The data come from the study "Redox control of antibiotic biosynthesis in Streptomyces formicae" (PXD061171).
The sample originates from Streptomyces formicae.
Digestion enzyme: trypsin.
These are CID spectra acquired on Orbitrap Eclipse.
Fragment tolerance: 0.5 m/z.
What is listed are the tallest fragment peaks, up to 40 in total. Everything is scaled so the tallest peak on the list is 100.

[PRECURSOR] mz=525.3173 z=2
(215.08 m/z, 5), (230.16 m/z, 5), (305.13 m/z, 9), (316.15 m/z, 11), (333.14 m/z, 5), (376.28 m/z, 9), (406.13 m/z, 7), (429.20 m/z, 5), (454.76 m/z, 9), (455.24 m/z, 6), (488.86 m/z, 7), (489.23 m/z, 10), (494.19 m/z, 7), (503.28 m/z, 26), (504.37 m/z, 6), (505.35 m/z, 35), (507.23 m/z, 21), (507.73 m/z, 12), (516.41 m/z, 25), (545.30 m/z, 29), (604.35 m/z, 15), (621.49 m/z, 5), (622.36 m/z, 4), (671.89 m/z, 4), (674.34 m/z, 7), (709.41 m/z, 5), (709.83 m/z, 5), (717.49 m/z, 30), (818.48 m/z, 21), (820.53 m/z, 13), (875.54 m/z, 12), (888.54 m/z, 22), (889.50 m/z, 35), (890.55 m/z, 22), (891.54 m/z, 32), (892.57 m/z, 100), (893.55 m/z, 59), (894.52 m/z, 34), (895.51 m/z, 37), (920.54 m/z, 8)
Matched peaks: y3 +TGR 333.14, y5 +VL 545.30, y6 +E 674.34, b1 +[TMTpro]-A 376.28, b2 +E 505.35, b3 +V 604.35, b4 +L 717.49, b5 +T 818.48, b6 +G 875.54, y3-NH3 316.15, y4-NH3 429.20, precursor-H2O^2 516.41
ID: [TMTpro]-AEVLTGR
Assignment confidence: fairly high
Modified residues: a TMTpro tag on the N-terminus; Molecular formula: C39[13C]7H81N11[15N]2O14; Share of listed intensity explained: 28%; Bonds covered: 6 of 6; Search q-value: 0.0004